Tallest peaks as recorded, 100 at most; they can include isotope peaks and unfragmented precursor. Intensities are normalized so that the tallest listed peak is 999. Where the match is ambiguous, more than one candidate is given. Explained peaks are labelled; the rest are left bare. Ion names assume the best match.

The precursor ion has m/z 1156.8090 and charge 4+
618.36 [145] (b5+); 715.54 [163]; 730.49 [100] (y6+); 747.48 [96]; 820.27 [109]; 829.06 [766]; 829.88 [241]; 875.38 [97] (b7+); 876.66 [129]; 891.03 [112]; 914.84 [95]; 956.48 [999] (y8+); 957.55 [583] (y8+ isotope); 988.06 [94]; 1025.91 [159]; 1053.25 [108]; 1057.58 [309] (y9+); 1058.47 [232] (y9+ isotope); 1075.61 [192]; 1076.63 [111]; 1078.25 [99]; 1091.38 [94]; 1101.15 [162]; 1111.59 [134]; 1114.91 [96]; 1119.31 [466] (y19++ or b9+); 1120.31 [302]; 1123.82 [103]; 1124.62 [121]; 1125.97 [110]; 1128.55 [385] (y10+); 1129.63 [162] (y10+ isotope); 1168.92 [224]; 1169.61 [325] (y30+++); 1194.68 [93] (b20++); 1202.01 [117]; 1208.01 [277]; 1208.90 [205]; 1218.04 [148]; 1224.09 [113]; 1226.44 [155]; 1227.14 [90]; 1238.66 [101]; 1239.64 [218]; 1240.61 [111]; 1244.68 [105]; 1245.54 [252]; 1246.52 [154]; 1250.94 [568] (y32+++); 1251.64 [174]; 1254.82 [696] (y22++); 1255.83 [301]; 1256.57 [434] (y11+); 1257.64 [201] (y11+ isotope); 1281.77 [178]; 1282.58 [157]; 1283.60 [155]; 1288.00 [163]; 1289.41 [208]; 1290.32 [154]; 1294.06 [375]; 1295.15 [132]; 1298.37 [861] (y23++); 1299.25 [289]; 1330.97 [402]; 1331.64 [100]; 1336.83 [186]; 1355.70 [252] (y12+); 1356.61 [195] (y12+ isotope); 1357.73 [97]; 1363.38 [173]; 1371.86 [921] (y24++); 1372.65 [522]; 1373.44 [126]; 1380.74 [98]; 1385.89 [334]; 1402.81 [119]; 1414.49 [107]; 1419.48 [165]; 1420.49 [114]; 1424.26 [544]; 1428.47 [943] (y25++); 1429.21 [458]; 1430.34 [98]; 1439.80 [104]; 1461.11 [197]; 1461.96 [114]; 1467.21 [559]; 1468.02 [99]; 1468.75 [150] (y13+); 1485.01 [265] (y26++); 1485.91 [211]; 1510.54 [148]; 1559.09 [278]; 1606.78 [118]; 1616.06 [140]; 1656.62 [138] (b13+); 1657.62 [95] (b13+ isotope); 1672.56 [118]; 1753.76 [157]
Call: ILEDM(+15.99)QEEDYLNFILFSGDVSTWKEHLVQATPENLQEAR
Confidence: confident
Other possibilities: none in contention
PTMs: oxidation on M5
Theoretical neutral mass: 4623.2115 Da
Backbone bonds with an ion: 16 of 38
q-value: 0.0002
Protein: Inter-alpha-trypsin inhibitor heavy chain H3 (ITIH3, Q06033)
Precursor neutral mass: 4623.207 Da
Order taken from the database: I1-M5, Q6-E7, E8-D9, Y10-F13, G18-V20, S21-H26, P32-E33, N34-R39

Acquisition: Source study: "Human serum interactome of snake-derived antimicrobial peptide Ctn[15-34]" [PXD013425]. organism=Homo sapiens. The proteins had been digested by trypsin. Mass spectrometer: LTQ Orbitrap Velos. Fragmentation method: CID. Low-resolution MS/MS; allow 0.5 m/z on fragment masses.